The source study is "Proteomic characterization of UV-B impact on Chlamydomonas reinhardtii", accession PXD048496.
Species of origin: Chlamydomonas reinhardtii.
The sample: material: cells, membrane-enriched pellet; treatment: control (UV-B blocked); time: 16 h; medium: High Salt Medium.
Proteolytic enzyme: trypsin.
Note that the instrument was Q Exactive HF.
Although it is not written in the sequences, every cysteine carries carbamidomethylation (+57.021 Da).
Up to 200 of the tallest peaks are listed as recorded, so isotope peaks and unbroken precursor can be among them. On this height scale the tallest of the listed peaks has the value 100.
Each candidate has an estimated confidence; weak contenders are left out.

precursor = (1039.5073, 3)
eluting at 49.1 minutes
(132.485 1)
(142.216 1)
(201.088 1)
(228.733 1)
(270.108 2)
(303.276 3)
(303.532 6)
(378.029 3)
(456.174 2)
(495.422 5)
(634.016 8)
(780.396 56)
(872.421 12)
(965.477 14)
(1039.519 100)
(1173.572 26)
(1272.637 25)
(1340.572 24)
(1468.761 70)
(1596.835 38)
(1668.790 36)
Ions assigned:
mz,ion
780.396,y6
965.477,y8 +GQ
1173.572,y10 +AH
1272.637,y11 +V
1468.761,y13 +PV
1596.835,y14 +Q
872.421,y15++ +M(ox)
270.108,b3-H2O
201.088,int. AE
Peptide call: ESAENSSTQLNVIM(ox)QPVVAHGQPPTYFR
Conf.: very likely, 90%
Mods: oxidation on M14; Calculated mass: 3115.5033 Da; Mass error: -1.0 ppm; Intensity explained: 57%; Bond coverage: 7 of 27; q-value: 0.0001; Organism: Chlamydomonas reinhardtii; Precursor neutral mass: 3115.500 Da; Order not shown by the fragments: E1-I13, P16-V17, A19-H20, G21-Q22, P23-R28